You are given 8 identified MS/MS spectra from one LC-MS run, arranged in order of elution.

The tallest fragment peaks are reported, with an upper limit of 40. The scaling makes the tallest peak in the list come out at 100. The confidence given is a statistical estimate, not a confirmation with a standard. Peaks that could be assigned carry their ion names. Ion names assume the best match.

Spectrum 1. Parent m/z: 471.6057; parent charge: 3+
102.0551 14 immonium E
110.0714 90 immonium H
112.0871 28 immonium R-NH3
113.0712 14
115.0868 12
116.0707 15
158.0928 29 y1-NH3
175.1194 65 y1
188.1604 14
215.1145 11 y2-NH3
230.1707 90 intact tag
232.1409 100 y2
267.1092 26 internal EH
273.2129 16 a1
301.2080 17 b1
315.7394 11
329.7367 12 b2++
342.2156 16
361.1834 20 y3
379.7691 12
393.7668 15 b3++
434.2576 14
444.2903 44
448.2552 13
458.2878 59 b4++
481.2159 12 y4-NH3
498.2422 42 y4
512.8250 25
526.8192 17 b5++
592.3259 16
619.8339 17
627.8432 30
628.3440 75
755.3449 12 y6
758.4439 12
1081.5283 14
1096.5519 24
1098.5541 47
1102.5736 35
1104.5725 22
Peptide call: (tmt)-AK(tmt)QEHEGR, probability 99%
PTMs: a TMT 6/10/11-plex tag on the N-terminus and a TMT 6/10/11-plex tag on K2
Elemental formula: C54[13C]8H103N17[15N]2O18
Protein match: Lupus La protein homolog (Ssb, P32067)

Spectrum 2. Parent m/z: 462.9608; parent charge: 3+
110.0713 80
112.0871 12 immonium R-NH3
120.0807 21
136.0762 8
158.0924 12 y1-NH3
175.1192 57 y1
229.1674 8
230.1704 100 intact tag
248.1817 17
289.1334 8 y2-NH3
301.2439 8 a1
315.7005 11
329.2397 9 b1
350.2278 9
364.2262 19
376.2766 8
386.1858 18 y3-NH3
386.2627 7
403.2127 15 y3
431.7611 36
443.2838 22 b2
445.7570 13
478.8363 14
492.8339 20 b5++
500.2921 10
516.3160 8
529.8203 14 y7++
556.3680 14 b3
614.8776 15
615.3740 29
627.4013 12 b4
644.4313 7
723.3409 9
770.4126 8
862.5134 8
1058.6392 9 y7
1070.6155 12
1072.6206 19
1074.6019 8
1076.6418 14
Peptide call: (tmt)-VNLAK(tmt)PMR, probability 99%
PTMs: a TMT 6/10/11-plex tag on the N-terminus and a TMT 6/10/11-plex tag on K5
Elemental formula: C56[13C]8H113N15[15N]2O14S
Protein match: Peptidyl-prolyl cis-trans isomerase E (Ppie, Q9QZH3)

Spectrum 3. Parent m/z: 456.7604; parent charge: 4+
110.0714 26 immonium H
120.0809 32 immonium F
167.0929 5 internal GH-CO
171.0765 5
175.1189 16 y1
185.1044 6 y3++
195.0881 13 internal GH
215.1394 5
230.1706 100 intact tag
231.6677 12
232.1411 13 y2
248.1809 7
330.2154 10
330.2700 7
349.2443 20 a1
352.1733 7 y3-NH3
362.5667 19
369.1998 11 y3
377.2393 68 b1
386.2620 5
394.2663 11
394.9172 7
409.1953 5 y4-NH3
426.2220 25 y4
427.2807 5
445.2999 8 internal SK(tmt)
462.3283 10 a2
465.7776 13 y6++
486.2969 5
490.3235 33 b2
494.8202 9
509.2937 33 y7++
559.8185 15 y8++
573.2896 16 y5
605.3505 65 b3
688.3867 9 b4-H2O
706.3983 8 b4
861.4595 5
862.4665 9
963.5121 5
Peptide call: (tmt)-FIDTTSK(tmt)FGHGR, probability 99%
PTMs: a TMT 6/10/11-plex tag on the N-terminus and a TMT 6/10/11-plex tag on K7
Elemental formula: C77[13C]8H132N20[15N]2O22
Protein match: Large ribosomal subunit protein uL3 (Rpl3, P27659)

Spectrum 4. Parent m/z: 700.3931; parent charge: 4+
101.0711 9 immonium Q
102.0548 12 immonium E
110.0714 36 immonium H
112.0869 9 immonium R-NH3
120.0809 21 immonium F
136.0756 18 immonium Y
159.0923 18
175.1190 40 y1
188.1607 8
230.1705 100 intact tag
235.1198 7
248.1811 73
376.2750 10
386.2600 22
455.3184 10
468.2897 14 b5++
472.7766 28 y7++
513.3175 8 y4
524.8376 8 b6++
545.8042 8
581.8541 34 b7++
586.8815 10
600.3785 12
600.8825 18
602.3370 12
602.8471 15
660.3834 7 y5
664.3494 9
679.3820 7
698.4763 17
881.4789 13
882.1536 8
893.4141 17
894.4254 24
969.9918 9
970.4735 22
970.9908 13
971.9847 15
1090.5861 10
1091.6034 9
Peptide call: (tmt)-GGK(tmt)YAINPHLTEDQRFPQLR, probability 90%
PTMs: a TMT 6/10/11-plex tag on the N-terminus and a TMT 6/10/11-plex tag on K3
Elemental formula: C120[13C]8H202N34[15N]2O34
Protein match: RNA-binding protein NOB1 (Nob1, Q8BW10)

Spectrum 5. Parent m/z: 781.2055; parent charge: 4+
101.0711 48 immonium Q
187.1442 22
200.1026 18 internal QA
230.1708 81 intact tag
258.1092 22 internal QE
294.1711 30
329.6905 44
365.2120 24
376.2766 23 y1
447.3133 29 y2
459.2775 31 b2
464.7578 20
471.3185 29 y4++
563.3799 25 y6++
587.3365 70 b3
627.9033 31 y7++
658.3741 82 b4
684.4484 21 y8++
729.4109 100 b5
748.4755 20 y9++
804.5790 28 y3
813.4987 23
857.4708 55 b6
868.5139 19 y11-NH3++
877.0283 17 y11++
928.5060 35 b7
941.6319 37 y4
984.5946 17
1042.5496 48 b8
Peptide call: (tmt)-TQQAAQANITLQEQIEAIHK(tmt)AK(tmt), probability 99%
PTMs: a TMT 6/10/11-plex tag on the N-terminus, a TMT 6/10/11-plex tag on K20 and a TMT 6/10/11-plex tag on K22
Elemental formula: C128[13C]12H236N35[15N]3O41
Protein match: Splicing factor 3A subunit 1 (Sf3a1, Q8K4Z5)

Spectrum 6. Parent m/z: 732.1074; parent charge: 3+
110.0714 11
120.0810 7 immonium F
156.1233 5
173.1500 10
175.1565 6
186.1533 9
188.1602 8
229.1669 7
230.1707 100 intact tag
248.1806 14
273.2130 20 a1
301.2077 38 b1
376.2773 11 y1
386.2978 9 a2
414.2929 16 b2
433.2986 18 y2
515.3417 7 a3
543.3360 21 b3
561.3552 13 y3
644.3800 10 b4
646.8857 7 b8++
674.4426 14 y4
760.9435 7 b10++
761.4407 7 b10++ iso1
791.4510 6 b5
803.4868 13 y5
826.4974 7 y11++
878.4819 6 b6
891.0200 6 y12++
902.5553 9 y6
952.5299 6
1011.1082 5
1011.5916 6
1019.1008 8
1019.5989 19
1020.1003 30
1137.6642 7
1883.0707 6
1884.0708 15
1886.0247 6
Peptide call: (tmt)-AIETFSGK(tmt)VELQGK(tmt), probability 99%
PTMs: a TMT 6/10/11-plex tag on the N-terminus, a TMT 6/10/11-plex tag on K8 and a TMT 6/10/11-plex tag on K14
Elemental formula: C91[13C]12H171N20[15N]3O28
Protein match: Insulin-like growth factor 2 mRNA-binding protein 1 (Igf2bp1, O88477)

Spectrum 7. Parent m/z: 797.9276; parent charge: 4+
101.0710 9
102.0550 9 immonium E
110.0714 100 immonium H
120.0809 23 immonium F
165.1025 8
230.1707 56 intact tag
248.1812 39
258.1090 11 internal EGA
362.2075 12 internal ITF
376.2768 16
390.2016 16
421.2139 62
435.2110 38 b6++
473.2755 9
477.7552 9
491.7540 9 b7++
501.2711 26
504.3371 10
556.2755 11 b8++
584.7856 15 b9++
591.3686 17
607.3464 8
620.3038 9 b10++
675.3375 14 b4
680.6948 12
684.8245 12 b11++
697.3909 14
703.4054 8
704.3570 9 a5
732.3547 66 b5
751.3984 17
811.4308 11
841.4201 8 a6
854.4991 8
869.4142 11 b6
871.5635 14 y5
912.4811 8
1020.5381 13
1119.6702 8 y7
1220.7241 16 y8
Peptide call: (tmt)-DLC(cam)GGHLEGAEIGSTEITFTPEK(tmt)IR, probability 90%
PTMs: a TMT 6/10/11-plex tag on the N-terminus, carbamidomethylation on C3 and a TMT 6/10/11-plex tag on K23
Elemental formula: C133[13C]8H228N34[15N]2O45S
Protein match: RNA 3'-terminal phosphate cyclase (RtcA, Q9D7H3)

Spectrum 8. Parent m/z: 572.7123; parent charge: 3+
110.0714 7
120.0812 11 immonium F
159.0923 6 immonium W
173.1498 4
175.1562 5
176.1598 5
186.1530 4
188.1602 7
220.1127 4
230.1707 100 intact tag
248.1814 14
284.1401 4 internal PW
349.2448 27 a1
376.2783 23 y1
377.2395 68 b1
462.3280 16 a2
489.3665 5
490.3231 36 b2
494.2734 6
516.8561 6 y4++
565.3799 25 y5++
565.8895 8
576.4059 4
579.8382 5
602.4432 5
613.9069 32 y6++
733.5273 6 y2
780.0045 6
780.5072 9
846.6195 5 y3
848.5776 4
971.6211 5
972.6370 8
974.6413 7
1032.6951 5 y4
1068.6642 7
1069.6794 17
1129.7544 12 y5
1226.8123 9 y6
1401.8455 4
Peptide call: (tmt)-FIPPWLK(tmt)K(tmt), probability 99%
PTMs: a TMT 6/10/11-plex tag on the N-terminus, a TMT 6/10/11-plex tag on K7 and a TMT 6/10/11-plex tag on K8
Elemental formula: C78[13C]12H141N14[15N]3O15
Protein match: Band 4.1-like protein 2 (Epb41l2, O70318)

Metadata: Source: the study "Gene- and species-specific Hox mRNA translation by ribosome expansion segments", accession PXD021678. This one is from Mus musculus. Digestion protease: trypsin. Recorded with HCD fragmentation (instrument: LTQ Orbitrap Elite).